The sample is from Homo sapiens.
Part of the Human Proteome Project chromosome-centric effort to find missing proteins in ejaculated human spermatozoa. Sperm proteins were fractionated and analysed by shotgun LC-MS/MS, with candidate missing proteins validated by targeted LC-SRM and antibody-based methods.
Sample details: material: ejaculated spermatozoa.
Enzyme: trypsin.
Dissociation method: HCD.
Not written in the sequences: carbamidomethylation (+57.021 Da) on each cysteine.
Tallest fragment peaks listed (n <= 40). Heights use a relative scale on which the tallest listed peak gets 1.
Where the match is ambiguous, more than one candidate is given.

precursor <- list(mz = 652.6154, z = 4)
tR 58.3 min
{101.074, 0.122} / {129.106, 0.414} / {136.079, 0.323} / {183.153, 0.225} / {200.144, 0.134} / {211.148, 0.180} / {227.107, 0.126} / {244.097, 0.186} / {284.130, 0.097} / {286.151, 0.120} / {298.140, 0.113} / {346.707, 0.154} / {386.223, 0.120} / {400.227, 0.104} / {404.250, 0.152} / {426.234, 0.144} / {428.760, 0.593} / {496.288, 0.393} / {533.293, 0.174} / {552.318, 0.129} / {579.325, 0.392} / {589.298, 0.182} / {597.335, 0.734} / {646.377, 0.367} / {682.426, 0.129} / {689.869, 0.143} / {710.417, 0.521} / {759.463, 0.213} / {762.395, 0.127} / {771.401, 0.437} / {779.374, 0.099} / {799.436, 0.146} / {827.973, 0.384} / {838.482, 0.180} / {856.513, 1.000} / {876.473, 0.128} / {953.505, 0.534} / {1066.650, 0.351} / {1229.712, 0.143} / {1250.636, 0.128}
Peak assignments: 404.250 is y3+; 533.293 is y4+; 646.377 is y5+; 759.463 is y6+; 856.513 is y7+; 428.760 is y7++; 1066.650 is y9+; 1229.712 is y10+; 827.973 is y14++; 552.318 is y14+++; 286.151 is b2+; 496.288 is b4+; 597.335 is b5+; 710.417 is b6+; 838.482 is b7+; 953.505 is b8+; 1250.636 is b11+; 689.869 is b12++; 771.401 is b13++; 876.473 is b15++; 579.325 is b5-H2O+; 346.707 is b6-H2O++; 762.395 is b13-H2O++; 682.426 is a6+; 298.140 is int(PEA); 426.234 is int(PEAK); 589.298 is int(PEAKY)
Best candidate: REPITLQDPEAKYPLPLIEKEK, firm
Elemental formula: C119H195N29O36
Calculated mass: 2606.4320 Da
Precursor error: +0.2 ppm
Bonds covered: 14 of 21
Species: Homo sapiens
Stretches of unproven order: R1-E2, P3-I4, P9-A11, P14-L15, K20-K22